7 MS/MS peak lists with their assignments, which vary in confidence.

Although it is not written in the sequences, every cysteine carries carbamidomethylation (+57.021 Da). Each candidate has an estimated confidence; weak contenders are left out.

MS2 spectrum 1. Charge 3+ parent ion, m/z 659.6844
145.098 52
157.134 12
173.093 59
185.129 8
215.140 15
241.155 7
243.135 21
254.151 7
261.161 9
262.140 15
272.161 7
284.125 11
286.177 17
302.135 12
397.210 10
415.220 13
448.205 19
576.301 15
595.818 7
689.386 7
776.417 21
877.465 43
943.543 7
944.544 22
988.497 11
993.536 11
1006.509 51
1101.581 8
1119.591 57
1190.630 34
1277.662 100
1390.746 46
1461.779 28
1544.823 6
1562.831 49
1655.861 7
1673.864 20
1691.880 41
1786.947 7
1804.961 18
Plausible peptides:
#1 TAIETALSALETSLKGEDK, probability 99%
Taxon: Enterobacter cloacae
Identified fragments:
ion	m/z
a2	145.098
int(AI-CO)	157.134
b2	173.093
int(AI)	185.129
int(IE-CO)	215.140
int(IE)	243.135
int(ALS-H2O)	254.151
y2	262.140
int(ALS)	272.161
int(ETA-H2O)	284.125
b3	286.177
int(ETA)	302.135
b4-H2O	397.210
b4	415.220
y4	448.205
y5	576.301
y11²⁺	595.818
y6	689.386
y7	776.417
y8	877.465
y9-H2O	988.497
y9	1006.509
y10-H2O	1101.581
y10	1119.591
y11	1190.630
y12	1277.662
y13	1390.746
y14	1461.779
y15-H2O	1544.823
y15	1562.831
y16-H2O	1673.864
y16	1691.880
y17-H2O	1786.947
y17	1804.961

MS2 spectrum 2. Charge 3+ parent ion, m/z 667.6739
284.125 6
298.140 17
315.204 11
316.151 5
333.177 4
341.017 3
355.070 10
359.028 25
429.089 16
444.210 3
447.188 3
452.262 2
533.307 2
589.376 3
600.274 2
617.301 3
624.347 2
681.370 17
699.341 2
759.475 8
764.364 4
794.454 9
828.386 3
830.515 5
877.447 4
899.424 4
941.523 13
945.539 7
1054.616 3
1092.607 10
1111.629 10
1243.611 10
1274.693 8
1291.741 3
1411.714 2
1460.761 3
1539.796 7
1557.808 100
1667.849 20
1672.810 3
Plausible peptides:
#1 DSLQPGEYGLFLGTAHPAK, probability 99%
Taxon: Enterobacter cloacae
Identified fragments:
ion	m/z
int(PGE)	284.125
b3-H2O	298.140
y3	315.204
b3	316.151
b4	444.210
int(PGEY)	447.188
y4	452.262
y6	624.347
y7	681.370
y8	794.454
y9	941.523
y10	1054.616
y11	1111.629
y12	1274.693
y14	1460.761
y15-H2O	1539.796
y15	1557.808
y16-H2O	1667.849

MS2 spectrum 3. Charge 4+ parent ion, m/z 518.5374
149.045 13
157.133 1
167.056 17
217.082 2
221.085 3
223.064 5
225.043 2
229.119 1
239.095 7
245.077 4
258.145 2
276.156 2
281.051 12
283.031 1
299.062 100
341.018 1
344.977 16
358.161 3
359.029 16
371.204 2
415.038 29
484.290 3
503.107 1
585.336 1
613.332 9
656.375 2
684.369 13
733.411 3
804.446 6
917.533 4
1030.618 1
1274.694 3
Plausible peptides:
#1 VRDIEALDELLATLKDEK, probability 99%
Taxon: Enterobacter cloacae
Identified fragments:
ion	m/z
y2-H2O	258.145
y2	276.156
b3	371.204
b4	484.290
a5	585.336
b5	613.332
a6	656.375
b6	684.369
y6	733.411
y7	804.446
y8	917.533
y9	1030.618
y11	1274.694

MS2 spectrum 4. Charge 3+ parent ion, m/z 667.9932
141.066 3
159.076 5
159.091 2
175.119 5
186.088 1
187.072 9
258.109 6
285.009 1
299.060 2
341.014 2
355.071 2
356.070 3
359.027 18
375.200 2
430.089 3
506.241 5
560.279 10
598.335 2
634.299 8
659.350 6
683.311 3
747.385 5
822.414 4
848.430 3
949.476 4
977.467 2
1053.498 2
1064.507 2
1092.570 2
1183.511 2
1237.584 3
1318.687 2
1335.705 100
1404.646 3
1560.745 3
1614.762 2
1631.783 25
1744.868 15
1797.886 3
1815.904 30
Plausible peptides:
#1 GEAIARPQDDTTLQMAER, probability 99%
Taxon: Enterobacter cloacae
Identified fragments:
ion	m/z
a2	159.076
y1	175.119
b2	187.072
b3	258.109
y3	375.200
y4	506.241
b6	598.335
y5	634.299
y6	747.385
y7	848.430
y8	949.476
b10	1053.498
y9	1064.507
b12-H2O	1237.584
y12	1404.646
y13	1560.745
y14-NH3	1614.762
y14	1631.783
y15	1744.868
y16-H2O	1797.886
y16	1815.904

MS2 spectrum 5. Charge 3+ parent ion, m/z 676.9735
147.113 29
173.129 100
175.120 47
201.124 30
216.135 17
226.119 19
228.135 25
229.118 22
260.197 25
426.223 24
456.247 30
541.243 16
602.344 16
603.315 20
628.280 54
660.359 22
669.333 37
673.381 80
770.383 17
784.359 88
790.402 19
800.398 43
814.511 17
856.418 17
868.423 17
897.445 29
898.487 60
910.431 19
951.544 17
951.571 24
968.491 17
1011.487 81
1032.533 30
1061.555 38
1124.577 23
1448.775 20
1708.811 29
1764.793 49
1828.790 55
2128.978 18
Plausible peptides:
#1 TVGWIAHWNEM(ox)HSEGMK, probability 35%
#2 TVGWIAHWNEMHSEGM(ox)K, probability 25%
#3 another sequence or form, probability 40%
The doubt is over which residue is modified.
Identified fragments (first sequence):
ion	m/z
y1	147.113
a2	173.129
b2	201.124
y15-CH4SO	1764.793
y15	1828.790

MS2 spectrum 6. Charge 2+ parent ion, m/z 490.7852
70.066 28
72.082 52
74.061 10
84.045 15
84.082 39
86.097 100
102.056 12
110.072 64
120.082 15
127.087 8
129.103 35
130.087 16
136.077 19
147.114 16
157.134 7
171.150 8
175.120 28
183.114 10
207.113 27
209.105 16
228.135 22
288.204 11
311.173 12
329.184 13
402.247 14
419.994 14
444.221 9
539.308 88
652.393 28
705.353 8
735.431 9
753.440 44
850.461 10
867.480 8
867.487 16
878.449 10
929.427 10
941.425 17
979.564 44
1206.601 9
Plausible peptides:
#1 LNTIHNLR, probability 99%
Taxon: Enterobacter cloacae
Identified fragments:
ion	m/z
imm(T)	74.061
imm(L/I)	86.097
imm(H)	110.072
y1	175.120
b2	228.135
y2	288.204
b3-H2O	311.173
b3	329.184
y3	402.247
y4	539.308
y5	652.393
y6-H2O	735.431
y6	753.440
y7-NH3	850.461
y7	867.480

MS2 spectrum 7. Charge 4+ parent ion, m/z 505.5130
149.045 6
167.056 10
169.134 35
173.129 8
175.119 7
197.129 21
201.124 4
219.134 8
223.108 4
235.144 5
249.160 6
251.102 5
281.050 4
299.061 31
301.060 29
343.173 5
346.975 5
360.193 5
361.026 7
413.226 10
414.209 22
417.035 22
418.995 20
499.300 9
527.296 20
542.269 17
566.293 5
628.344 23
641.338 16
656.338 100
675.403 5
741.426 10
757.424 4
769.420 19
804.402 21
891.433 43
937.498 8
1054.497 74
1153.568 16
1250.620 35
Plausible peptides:
#1 RGEAIELPVYSYVEHTR, probability 99%
Taxon: Enterobacter cloacae
Identified fragments:
ion	m/z
int(PV-CO)	169.134
y1	175.119
int(PV)	197.129
int(YS-CO)	223.108
int(YS)	251.102
b3	343.173
int(PVY)	360.193
y3	413.226
b4	414.209
a5	499.300
b5	527.296
y4	542.269
a6	628.344
y5	641.338
b6	656.338
a7	741.426
b7	769.420
y6	804.402
y7	891.433
y8	1054.497
y9	1153.568
y10	1250.620

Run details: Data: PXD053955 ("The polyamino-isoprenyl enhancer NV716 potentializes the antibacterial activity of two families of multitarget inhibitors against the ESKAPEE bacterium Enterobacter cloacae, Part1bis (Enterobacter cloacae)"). The sample is from Enterobacter cloacae. The proteins were cleaved with trypsin. Measured on Q Exactive Plus. Note that fragments of known charge are reported as if singly charged.